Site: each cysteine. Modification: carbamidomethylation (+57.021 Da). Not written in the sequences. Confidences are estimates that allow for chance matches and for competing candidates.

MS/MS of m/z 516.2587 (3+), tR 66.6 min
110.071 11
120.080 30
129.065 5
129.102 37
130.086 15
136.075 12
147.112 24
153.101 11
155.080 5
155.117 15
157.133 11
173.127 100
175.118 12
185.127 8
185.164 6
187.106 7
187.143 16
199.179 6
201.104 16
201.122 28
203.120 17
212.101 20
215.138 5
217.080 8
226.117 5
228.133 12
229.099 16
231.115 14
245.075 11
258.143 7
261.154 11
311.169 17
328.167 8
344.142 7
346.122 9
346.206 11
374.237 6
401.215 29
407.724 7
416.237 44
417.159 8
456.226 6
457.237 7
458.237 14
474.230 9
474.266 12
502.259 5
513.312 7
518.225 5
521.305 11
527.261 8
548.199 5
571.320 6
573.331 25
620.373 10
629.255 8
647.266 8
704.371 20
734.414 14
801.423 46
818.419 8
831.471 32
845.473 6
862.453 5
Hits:
1. VMATDEVPMVQAQK | 0.99
Modifications: none
Calculated mass: 1545.7531 Da
Precursor error: +0.8 ppm
Species: Sparus aurata
Measured neutral mass: 1545.754 Da
Residues whose order the peaks leave open: V1-M2, A3-D5, A12-Q13
Explained peaks:
129.10: y1-H2O
130.09: y1-NH3
147.11: y1
203.12: a2
231.12: b2
258.14: y2-NH3
328.17: int(VPM)
344.14: int(DEV)
346.12: int(TDE)
346.21: y3
401.22: y7++
417.16: int(ATDE)
456.23: int(PMVQ)
457.24: y4-NH3
474.27: y4
518.23: b5
527.26: int(PMVQA)
573.33: y5
629.26: b6-H2O
647.27: b6
704.37: y6
801.42: y7

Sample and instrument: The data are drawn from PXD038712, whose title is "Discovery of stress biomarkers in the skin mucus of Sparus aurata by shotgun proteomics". The sample was sourced from Sparus aurata. The proteins underwent trypsin digestion. Measured on Q Exactive.